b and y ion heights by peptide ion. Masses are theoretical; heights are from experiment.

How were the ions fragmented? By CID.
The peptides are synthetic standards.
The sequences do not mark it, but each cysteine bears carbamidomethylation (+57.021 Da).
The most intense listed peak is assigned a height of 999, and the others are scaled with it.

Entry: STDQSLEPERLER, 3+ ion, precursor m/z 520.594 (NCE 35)
686.347, 999 "y11^2+"
628.833, 390 "y10^2+"
564.804, 380 "y9^2+"
400.225, 310 "y6^2+"
464.746, 180 "y7^2+"
189.087, 90 "b2"
432.173, 50 "b4"
736.871, 40 "y12^2+"
304.114, 30 "b3"
287.177, 20 "y4^2+"
632.289, 20 "b6"
761.331, 20 "b7"
521.288, 10 "y8^2+"

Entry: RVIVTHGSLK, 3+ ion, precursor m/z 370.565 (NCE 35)
468.329, 999 "b4"
404.250, 919 "y4"
425.748, 919 "b8^2+"
271.158, 799 "y5^2+"
482.290, 519 "b9^2+"
353.722, 480 "b6^2+"
128.592, 440 "b2^2+"
541.309, 440 "y5"
569.377, 440 "b5"
321.682, 400 "y6^2+"
147.113, 280 "y1"
382.232, 240 "b7^2+"
642.357, 200 "y6"
256.177, 80 "b2"
285.192, 80 "b5^2+"
347.229, 80 "y3"
477.293, 40 "y9^2+"

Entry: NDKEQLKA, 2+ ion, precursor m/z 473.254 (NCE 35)
728.357, 999 "b6"
416.232, 799 "y7^2+"
358.172, 599 "b3"
588.335, 413 "y5"
716.430, 360 "y6"
459.293, 346 "y4"
218.150, 293 "y2"
428.730, 280 "b7^2+"
615.273, 186 "b5"
358.719, 146 "y6^2+"
230.077, 133 "b2"
331.234, 133 "y3"
487.215, 133 "b4"
831.457, 93 "y7"
364.682, 40 "b6^2+"
244.111, 27 "b4^2+"
294.671, 27 "y5^2+"
308.140, 27 "b5^2+"

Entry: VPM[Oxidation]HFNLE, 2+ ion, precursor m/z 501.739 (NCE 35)
452.205, 999 "y7^2+"
428.213, 849 "b7^2+"
855.418, 589 "b7"
742.334, 539 "b6"
371.671, 529 "b6^2+"
261.145, 330 "y2"
628.291, 180 "b5"
481.223, 150 "b4"
148.060, 140 "y1"
375.187, 110 "y3"
903.403, 110 "y7"
806.350, 90 "y6"
522.256, 70 "y4"
659.315, 50 "y5"
197.128, 30 "b2"
344.164, 30 "b3"
403.679, 10 "y6^2+"

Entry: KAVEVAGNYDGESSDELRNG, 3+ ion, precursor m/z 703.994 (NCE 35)
960.950, 999 "b18^2+"
617.291, 350 "b12^2+"
882.900, 310 "b17^2+"
660.807, 260 "b13^2+"
877.401, 220 "y8"
826.358, 210 "b16^2+"
671.281, 190 "y12^2+"
459.267, 180 "y4"
588.310, 180 "y5"
346.183, 160 "y3"
761.836, 150 "b15^2+"
790.369, 150 "y7"
527.319, 120 "b5"
1047.510, 110 "b10"
524.259, 90 "b10^2+"
589.750, 90 "y11^2+"
932.484, 80 "b9"
439.204, 70 "y8^2+"
598.356, 70 "b6"
991.440, 70 "y19^2+"
769.420, 60 "b8"
792.332, 60 "y15^2+"
841.866, 60 "y16^2+"
1233.575, 60 "b12"
532.236, 50 "y10^2+"
552.770, 50 "b11^2+"
655.377, 50 "b7"
756.813, 50 "y14^2+"
466.745, 40 "b9^2+"
906.388, 40 "y17^2+"
1063.465, 40 "y10"
428.250, 30 "b4"
1104.532, 30 "b11"
299.208, 20 "b3"
385.214, 20 "b8^2+"
503.725, 20 "y9^2+"
728.303, 20 "y13^2+"
1178.492, 20 "y11"
328.192, 10 "b7^2+"
352.172, 10 "y6^2+"
1006.444, 10 "y9"

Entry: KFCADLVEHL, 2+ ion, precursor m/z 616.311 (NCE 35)
550.763, 999 "b9^2+"
963.460, 529 "b8"
1103.519, 420 "y9"
956.451, 270 "y8"
834.418, 240 "b7"
269.161, 180 "y2"
796.420, 130 "y7"
398.203, 120 "y3"
552.263, 110 "y9^2+"
497.272, 100 "y4"
725.383, 90 "y6"
610.356, 80 "y5"
478.729, 70 "y8^2+"
735.349, 70 "b6"
276.171, 50 "b2"
622.265, 50 "b5"
507.238, 40 "b4"
436.201, 30 "b3"
1100.519, 30 "b9"
398.714, 20 "y7^2+"
363.195, 10 "y6^2+"

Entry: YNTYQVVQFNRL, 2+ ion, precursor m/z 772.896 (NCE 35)
677.373, 999 "y5"
549.314, 579 "y4"
707.349, 490 "b11^2+"
1003.568, 480 "y8"
875.510, 430 "y7"
868.420, 250 "b7"
996.479, 200 "b8"
402.246, 190 "y3"
1267.679, 190 "y10"
1166.632, 180 "y9"
776.441, 150 "y6"
1143.547, 120 "b9"
670.283, 110 "b5"
379.161, 90 "b3"
278.114, 80 "b2"
288.203, 80 "y2"
634.343, 80 "y10^2+"
1257.590, 80 "b10"
542.225, 40 "b4"
691.365, 40 "y11^2+"

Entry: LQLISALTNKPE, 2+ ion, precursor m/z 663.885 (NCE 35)
1082.657, 999 "b10"
859.452, 859 "y8"
590.358, 689 "b11^2+"
588.299, 559 "y5"
245.113, 549 "y2"
1085.620, 519 "y10"
972.536, 400 "y9"
355.234, 380 "b3"
701.383, 320 "y6"
739.471, 320 "b7"
242.150, 260 "b2"
626.387, 250 "b6"
487.251, 230 "y4"
772.420, 210 "y7"
840.519, 190 "b8"
468.318, 180 "b4"
607.343, 170 "y11^2+"
954.562, 160 "b9"
555.350, 140 "b5"
373.208, 100 "y3"
543.314, 50 "y10^2+"
541.832, 30 "b10^2+"
1179.710, 30 "b11"
386.714, 20 "y7^2+"
430.230, 20 "y8^2+"

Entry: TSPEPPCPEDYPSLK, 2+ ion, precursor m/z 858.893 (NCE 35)
651.805, 999 "y11^2+"
764.853, 969 "y13^2+"
1302.604, 240 "y11"
607.345, 80 "y5"
948.467, 50 "y8"
1110.441, 40 "b10"
1205.551, 40 "y10"
415.182, 30 "b4"
444.282, 30 "y4"
1273.504, 30 "b11"
769.319, 20 "b7"
808.369, 20 "y14^2+"

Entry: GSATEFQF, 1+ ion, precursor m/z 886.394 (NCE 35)
721.315, 999 "b7"
593.257, 427 "b6"
441.213, 225 "y3"
671.304, 135 "y5"
742.341, 90 "y6"
446.188, 79 "b5"
294.145, 34 "y2"
317.146, 22 "b4"
570.256, 22 "y4"
829.373, 22 "y7"

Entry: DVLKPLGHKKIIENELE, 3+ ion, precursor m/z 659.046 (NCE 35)
857.996, 999 "b15^2+"
914.538, 878 "b16^2+"
736.453, 212 "b13^2+"
859.441, 212 "y7"
671.932, 182 "b12^2+"
881.017, 182 "y15^2+"
760.428, 151 "y13^2+"
793.475, 151 "b14^2+"
615.390, 121 "b11^2+"
824.475, 91 "y14^2+"
261.145, 61 "y2"
558.848, 61 "b10^2+"
633.273, 61 "y5"
215.103, 30 "b2"
430.753, 30 "b8^2+"
494.801, 30 "b9^2+"
860.499, 30 "b8"